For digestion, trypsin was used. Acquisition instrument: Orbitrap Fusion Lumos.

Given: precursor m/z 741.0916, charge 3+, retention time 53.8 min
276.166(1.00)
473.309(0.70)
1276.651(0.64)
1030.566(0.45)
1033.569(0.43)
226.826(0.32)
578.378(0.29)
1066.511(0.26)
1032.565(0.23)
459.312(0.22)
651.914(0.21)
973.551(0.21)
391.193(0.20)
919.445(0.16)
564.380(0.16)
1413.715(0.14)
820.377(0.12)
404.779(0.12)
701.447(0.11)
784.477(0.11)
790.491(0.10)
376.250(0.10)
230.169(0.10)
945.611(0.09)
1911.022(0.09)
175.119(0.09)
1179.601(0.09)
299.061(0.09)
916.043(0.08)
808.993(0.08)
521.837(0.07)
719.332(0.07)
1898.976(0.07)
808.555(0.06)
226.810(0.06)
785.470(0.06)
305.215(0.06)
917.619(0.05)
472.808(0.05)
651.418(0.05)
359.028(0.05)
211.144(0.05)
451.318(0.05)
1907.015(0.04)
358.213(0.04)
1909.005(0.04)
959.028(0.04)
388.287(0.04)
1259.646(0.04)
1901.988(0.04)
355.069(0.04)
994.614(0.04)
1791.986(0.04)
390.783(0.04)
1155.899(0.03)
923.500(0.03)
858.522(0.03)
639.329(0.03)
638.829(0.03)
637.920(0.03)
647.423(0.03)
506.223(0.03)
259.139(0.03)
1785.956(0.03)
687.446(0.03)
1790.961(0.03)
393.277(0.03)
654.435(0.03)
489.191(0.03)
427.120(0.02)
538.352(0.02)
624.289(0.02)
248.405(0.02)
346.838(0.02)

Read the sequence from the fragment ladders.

The precursor's neutral mass is 2220.253 Da, given m/z 741.0916 and charge 3+.

The y ions, taken from the C-terminus, build up from water plus a proton (19.018):
y1 175.119: +156.101 = R
y2 276.166: +101.047 = T
y3 391.193: +115.027 = D
y4 506.223: +115.030 = D
y6 719.332: +213.109 = a mass that would fit G + R, or N + V
y7 820.377: +101.045 = T
y8 919.445: +99.068 = V
y9 1066.511: +147.066 = F
y10 1179.601: +113.090 = L/I
y11 1276.651: +97.050 = P
y12 1413.715: +137.064 = H
Mass difference, last y ion to MH+: 807.55 = a mass that would fit A + K(+304.21), after taking off the terminal +304.21

Starting from a proton (1.007), the b series reads from the N-terminus:
b1 376.250: +375.243 = A with the terminal +304.21
b2 808.555: +432.305 = K(+304.21)
b3 945.611: +137.056 = H

That gives [TMTpro]-AK[TMTpro]HPLFVT(213.109 Da)DDTR; these steps do not settle the rest. L stands for leucine or isoleucine, which have the same mass.

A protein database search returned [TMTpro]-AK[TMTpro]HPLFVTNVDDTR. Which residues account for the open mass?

- NV: calculated 213.111, observed 213.109
The peptide's calculated mass is 2220.251 Da.

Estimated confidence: very high, 99%
Ions assigned:
175.119: y1
276.166: y2
391.193: y3
506.223: y4
719.332: y6
820.377: y7
919.445: y8
1066.511: y9
1179.601: y10
1276.651: y11
638.829: y11++
1413.715: y12
923.500: y13++
376.250: b1
808.555: b2
404.779: b2++
945.611: b3
473.309: b3++
521.837: b4++
578.378: b5++
651.914: b6++
701.447: b7++
808.993: b9++
858.522: b10++
916.043: b11++
973.551: b12++
259.139: y2-NH3
489.191: y4-NH3
917.619: a3
211.144: internal PL
358.213: internal PLF
305.215: cleaved tag
639.329: y11++ iso1